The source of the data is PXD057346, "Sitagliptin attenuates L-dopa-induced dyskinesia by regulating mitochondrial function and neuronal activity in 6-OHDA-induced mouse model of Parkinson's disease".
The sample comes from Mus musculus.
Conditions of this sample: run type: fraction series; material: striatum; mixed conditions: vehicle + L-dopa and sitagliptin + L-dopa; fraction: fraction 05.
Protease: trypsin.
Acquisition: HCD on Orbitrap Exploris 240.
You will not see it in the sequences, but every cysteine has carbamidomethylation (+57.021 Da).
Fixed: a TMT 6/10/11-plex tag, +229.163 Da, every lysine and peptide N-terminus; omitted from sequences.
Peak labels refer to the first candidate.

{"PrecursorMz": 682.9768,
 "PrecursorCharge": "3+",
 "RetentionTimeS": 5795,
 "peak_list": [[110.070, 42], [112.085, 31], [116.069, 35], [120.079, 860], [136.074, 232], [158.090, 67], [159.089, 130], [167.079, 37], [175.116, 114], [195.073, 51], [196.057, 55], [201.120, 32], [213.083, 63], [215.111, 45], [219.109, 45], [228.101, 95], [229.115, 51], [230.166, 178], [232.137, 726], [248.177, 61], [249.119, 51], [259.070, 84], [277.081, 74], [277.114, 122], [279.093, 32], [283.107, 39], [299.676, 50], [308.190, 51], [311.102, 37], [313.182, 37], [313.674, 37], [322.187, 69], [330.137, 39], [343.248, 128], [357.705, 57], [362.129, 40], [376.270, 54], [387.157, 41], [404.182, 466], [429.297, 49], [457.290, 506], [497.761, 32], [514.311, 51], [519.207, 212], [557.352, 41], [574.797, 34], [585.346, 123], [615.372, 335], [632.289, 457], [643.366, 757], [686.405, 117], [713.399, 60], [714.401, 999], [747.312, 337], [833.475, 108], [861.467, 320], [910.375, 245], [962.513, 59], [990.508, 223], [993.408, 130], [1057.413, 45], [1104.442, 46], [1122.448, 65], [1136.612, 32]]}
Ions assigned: y1 (175.116) | y2 (232.137) | y4 (404.182) | y5 (519.207) | y6 (632.289) | y7 (747.312) | y8 (910.375) | y9 (1057.413) | b1 (343.248) | b2 (457.290) | b3 (643.366) | b4 (714.401) | b5 (861.467) | b6 (990.508) | y1-NH3 (158.090) | y2-NH3 (215.111) | y3-NH3 (330.137) | y4-NH3 (387.157) | y9-CH4SO (993.408) | y10-CH4SO (1122.448) | a2 (429.297) | a3 (615.372) | a4 (686.405) | a5 (833.475) | a6 (962.513) | int. DL-CO (201.120) | int. AF (219.109) | int. DL (229.115) | int. FE-CO (249.119) | int. EM(ox)-H2O (259.070) | int. EM(ox) (277.081) | int. FE (277.114) | int. YD (279.093) | int. M(ox)Y-CO (283.107) | int. M(ox)Y (311.102) | imm. R-NH3 (112.085) | imm. F (120.079) | imm. Y (136.074) | imm. W (159.089) | whole tag (230.166)
Leading candidate: LNWAFEM(ox)YDLDGDGR (high, 99%)
Modifications: oxidation on M7 | Theoretical neutral mass: 2045.9356 Da | Precursor mass error: -13.2 ppm | Matched intensity: 87% | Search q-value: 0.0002 | Source protein: Hippocalcin-like protein 4 (Hpcal4, Q8BGZ1) | Location: 101-115 | Order not shown by the fragments: G12-D13